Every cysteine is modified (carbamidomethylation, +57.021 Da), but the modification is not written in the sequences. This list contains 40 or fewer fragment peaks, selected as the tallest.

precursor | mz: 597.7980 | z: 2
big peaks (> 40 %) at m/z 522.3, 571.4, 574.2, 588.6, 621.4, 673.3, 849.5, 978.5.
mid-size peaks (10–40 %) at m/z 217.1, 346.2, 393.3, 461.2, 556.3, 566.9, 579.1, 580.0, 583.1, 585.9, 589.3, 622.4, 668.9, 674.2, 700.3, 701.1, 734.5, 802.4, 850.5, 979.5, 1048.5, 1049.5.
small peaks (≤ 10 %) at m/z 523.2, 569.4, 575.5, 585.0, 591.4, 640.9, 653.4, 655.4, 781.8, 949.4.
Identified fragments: b2 at 217.1 | b3 at 346.2 | y3 at 393.3 | b4 at 461.2 | y4 at 522.3 | y4 13C at 523.2 | b5-H2O at 556.3 | b5 at 574.2 | prec-H2O²⁺ at 588.6 | y5 at 621.4 | y5 13C at 622.4 | b6-H2O at 655.4 | b6 at 673.3 | b6 13C at 674.2 | y6 at 734.5 | b7 at 802.4 | y7 at 849.5 | y7 13C at 850.5 | b8 at 949.4 | y8 at 978.5 | y8 13C at 979.5 | b9 at 1048.5 | b9 13C at 1049.5
Candidate: SEEDIVEFVK
Est. probability: 99%
Also possible: none in contention
Chemical formula: C53H83N11O20; Error: -0.1 ppm; Matched intensity: 72%; Backbone bonds with an ion: 8 of 9; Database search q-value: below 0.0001; Order not fixed by the main ion series: S1-E2

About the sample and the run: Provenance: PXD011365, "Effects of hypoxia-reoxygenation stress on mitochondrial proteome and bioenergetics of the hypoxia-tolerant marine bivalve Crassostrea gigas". The sample was obtained from Magallana gigas. Sample details: material: gill mitochondria; extract: phosphoprotein-enriched mitochondrial proteins. Proteins were digested with trypsin. Ion dissociation was performed by CID. Low-resolution MS/MS; allow 0.5 m/z on fragment masses.